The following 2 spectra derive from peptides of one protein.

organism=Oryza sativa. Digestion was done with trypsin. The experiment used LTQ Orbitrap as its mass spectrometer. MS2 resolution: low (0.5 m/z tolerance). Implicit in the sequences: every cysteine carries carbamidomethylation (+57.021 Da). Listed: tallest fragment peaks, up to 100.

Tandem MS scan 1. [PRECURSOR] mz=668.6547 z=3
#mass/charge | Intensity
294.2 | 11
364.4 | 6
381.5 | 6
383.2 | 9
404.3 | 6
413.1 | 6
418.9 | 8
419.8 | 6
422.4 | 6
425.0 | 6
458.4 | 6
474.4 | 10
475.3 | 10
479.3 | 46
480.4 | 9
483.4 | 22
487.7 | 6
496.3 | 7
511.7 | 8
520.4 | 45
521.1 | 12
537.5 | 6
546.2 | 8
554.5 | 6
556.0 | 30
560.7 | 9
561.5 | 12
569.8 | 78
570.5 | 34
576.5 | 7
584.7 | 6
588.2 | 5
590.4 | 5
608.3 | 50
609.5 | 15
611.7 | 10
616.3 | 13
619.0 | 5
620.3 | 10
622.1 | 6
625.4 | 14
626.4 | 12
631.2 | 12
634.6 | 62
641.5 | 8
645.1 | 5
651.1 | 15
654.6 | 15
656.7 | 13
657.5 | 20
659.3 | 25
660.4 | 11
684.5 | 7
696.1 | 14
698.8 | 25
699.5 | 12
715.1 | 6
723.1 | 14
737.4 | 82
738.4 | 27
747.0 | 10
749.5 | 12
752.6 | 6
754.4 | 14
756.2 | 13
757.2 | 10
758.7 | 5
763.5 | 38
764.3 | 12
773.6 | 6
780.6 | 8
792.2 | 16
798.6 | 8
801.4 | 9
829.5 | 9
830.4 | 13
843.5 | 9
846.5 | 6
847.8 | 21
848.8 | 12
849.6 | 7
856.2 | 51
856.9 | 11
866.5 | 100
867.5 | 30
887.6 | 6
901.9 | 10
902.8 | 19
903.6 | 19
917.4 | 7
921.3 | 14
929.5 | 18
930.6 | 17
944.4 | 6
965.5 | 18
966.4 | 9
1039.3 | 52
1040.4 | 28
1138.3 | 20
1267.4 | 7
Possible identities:
* FNLHFPPGEVEEEGQFK - confident, 99%
Marked peaks: {"y2 +FK": 294.2, "y3 +Q": 422.4, "y4 +G": 479.3, "y5 +E": 608.3, "y6 +E": 737.4, "y7 +E": 866.5, "y8 +V": 965.5, "y8^2": 483.4, "y10^2 +GE": 576.5, "y13^2 +FPP": 747.0, "b5": 659.3, "b9^2": 520.4, "b10^2 +V": 569.8, "b11^2 +E": 634.6, "b12^2 +E": 698.8, "b13^2 +E": 763.5, "b14^2 +G": 792.2, "b15^2 +Q": 856.2, "y3-18": 404.3, "y5-18": 590.4, "b13-18^2": 754.4, "y4 M+1": 480.4, "y5 M+1": 609.5, "b5 M+1": 660.4, "y7 M+1": 867.5, "y8 M+1": 966.4}

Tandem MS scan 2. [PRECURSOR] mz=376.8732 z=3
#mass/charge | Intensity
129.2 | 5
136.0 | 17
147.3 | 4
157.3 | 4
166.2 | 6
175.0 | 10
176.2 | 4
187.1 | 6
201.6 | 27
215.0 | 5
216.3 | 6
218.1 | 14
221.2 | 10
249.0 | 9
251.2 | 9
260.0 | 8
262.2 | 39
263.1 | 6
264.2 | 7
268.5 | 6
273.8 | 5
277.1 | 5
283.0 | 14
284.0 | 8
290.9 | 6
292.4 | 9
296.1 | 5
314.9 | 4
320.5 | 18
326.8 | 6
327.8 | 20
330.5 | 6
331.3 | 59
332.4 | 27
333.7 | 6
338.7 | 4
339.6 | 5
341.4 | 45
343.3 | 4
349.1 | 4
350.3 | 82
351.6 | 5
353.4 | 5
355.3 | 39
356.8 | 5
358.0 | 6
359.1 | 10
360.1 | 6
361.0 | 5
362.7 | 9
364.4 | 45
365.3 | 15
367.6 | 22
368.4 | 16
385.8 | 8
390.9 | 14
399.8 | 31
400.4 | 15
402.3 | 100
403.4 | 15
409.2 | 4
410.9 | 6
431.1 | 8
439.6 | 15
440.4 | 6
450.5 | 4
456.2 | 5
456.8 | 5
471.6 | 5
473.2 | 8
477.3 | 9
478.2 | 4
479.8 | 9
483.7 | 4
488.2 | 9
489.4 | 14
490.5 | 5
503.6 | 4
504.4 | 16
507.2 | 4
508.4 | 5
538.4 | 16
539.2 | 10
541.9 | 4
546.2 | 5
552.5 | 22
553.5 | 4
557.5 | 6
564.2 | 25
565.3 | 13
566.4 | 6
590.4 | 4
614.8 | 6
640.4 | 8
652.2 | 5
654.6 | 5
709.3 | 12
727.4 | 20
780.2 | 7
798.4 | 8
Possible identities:
* IHPESYALAK - confident, 99%
Marked peaks: {"y1 +K": 147.3, "y2 +A": 218.1, "y3 +L": 331.3, "y4 +A": 402.3, "b2 +IH": 251.2, "b3^2 +P": 175.0, "b4 +E": 477.3, "b5 +S": 564.2, "b6 +Y": 727.4, "b6^2": 364.4, "b7 +A": 798.4, "b7^2": 399.8, "b6-18^2": 355.3, "imm. Y": 136.0, "y4 M+1": 403.4}

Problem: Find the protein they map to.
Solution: Transcription elongation factor spt6 (OsJ_19048, B9FKX6).